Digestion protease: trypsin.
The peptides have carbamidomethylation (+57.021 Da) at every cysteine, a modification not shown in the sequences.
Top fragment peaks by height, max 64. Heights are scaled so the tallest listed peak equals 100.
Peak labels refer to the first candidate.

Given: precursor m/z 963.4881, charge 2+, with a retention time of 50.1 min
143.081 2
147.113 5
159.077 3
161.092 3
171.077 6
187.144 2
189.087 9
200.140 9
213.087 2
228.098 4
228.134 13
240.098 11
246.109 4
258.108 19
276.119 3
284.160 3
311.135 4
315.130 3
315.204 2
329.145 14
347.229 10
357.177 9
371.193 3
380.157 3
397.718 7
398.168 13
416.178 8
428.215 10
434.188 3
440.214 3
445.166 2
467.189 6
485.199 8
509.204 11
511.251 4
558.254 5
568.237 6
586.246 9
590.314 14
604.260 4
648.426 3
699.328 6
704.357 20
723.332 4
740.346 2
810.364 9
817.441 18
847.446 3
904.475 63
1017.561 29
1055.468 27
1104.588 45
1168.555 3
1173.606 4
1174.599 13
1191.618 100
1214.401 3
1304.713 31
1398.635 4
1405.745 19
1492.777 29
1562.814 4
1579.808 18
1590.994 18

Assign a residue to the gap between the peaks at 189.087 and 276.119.
Delta = 87.032; match: serine (S) (residue mass 87.032).

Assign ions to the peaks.
mz,ion
147.113,y1 +K
347.229,y3 +SL
590.314,y5 +NE
704.357,y6 +N
817.441,y7 +L
904.475,y8 +S
1017.561,y9 +L
1104.588,y10 +S
1191.618,y11 +S
1304.713,y12 +L
1405.745,y13 +T
1492.777,y14 +S
1579.808,y15 +S
189.087,b2 +TS
276.119,b3 +S
434.188,b5 +AS
1173.606,y11-18
1174.599,y11-17
171.077,b2-18
258.108,b3-18
329.145,b4-18
416.178,b5-18
604.260,b7-18
161.092,a2
159.077,int. SA
228.098,int. SSA-18
246.109,int. SSA
445.166,int. NNES

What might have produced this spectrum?
TSSASSTLSSLSLNNESLK
Est. probability: 99%
Further peaks fit a co-eluting peptide: NLEAVETLGSTSTICSDK (2+), giving b2 228.134, b3 357.177, b4 428.215, y4 509.204, y6 723.332, y7 810.364, y10 1055.468, y11 1168.555, y13 1398.635